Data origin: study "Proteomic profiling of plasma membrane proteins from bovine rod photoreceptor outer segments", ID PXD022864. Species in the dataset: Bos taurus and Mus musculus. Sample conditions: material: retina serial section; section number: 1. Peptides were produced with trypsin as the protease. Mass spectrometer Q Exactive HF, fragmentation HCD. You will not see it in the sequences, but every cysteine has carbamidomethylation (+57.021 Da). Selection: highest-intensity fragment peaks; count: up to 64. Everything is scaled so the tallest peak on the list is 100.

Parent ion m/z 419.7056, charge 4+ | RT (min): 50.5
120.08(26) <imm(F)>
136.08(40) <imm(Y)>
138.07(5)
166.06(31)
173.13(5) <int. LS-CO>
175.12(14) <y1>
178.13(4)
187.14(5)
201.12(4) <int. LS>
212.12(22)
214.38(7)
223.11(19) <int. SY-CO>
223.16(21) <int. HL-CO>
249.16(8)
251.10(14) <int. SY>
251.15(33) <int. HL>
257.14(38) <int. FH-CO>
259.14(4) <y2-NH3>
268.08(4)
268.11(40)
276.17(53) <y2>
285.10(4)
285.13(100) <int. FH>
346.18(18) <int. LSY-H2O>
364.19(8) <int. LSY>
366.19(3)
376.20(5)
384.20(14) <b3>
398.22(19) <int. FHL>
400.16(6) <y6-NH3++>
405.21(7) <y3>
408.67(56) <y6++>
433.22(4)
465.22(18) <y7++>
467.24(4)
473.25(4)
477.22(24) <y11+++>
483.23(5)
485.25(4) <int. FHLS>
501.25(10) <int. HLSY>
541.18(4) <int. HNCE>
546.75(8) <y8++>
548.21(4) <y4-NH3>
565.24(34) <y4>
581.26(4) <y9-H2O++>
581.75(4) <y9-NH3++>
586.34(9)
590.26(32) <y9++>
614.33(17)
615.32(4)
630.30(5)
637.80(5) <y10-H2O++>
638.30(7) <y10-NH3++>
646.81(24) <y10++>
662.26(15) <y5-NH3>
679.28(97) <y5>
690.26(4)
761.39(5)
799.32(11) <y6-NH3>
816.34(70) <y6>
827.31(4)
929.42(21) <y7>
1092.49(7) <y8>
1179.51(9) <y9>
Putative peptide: VFHLSYLHNCETR
ID confidence: 99%
Mods: only the fixed ones; Mass error: -0.2 ppm; Backbone bonds with an ion: 11 of 12; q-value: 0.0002